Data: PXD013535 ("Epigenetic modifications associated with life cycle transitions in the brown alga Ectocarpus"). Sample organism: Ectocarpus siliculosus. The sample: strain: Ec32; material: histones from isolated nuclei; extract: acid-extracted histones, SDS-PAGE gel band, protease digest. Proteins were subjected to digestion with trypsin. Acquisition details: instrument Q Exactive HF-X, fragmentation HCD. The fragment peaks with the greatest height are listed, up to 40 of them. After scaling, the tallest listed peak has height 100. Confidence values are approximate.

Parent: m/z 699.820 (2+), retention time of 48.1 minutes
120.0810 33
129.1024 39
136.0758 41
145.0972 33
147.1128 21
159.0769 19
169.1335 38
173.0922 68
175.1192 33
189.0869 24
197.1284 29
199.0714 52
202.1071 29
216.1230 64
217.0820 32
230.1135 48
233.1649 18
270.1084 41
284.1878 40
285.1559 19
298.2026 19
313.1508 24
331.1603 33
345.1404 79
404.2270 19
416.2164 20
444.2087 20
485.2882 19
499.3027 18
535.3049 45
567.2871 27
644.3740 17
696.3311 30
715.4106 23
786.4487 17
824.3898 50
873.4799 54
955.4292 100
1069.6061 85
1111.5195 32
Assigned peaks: y1 175.1192, y3 404.2270, y4 567.2871, y5 696.3311, y6 824.3898, y7 955.4292, y9 1111.5195, b2 217.0820, b4 345.1404, b5 444.2087, b2-H2O 199.0714, b3-H2O 270.1084, a2 189.0869, a5 416.2164, Y immonium 136.0758
Proposed sequence: DTAGVMQEYTQR
Posterior probability: 99%
Modifications: none
Elemental formula: C57H91N17O22S
Calculated monoisotopic mass: 1397.6245 Da
Intensity explained: 41%
Backbone bonds with an ion: 9 of 11
Precursor neutral mass: 1397.625 Da
Order taken from the database: D1-T2, T10-Q11
Apparently also in the isolation window: TAGTPVSAAAAAAAAAK, charge 2, m/z 700.38; its peaks: y1 147.1128, b2 173.0922, b3 230.1135, b4 331.1603, y8 644.3740, y9 715.4106, y10 786.4487, y11 873.4799, y13 1069.6061